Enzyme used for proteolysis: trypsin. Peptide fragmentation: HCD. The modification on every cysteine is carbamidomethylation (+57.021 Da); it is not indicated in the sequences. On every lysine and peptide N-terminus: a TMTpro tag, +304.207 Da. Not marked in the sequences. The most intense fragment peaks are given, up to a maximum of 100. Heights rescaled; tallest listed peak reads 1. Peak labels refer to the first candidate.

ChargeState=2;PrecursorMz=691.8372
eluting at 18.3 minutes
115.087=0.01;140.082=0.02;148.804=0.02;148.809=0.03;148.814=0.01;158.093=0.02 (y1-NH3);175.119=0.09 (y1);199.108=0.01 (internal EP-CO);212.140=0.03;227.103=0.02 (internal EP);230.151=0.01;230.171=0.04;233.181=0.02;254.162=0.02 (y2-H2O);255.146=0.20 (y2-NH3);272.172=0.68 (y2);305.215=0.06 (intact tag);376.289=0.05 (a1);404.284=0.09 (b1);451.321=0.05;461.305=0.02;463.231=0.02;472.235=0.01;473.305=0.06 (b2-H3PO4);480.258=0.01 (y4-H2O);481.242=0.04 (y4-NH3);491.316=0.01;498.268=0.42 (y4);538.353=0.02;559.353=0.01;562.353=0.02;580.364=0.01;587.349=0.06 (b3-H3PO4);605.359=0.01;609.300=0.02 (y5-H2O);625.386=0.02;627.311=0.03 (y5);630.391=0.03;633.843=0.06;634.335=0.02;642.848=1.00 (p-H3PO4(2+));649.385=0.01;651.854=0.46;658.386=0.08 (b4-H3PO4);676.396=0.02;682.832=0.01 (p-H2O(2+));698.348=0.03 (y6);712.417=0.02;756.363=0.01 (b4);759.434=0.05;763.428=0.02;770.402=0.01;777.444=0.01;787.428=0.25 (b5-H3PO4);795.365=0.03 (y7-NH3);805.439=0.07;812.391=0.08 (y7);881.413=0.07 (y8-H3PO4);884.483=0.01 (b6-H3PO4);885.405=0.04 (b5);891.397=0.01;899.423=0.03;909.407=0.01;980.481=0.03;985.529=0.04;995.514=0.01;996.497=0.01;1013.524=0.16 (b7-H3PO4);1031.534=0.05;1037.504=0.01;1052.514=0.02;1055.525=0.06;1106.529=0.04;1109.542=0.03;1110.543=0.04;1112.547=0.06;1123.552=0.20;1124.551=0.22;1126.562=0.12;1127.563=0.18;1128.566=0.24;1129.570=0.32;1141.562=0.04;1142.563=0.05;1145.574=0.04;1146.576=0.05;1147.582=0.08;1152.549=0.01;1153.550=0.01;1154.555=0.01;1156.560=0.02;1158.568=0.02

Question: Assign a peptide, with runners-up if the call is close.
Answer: {"VS[+79.9663]NAEPEPR": "99%"}

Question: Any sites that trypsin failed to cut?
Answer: No missed sites.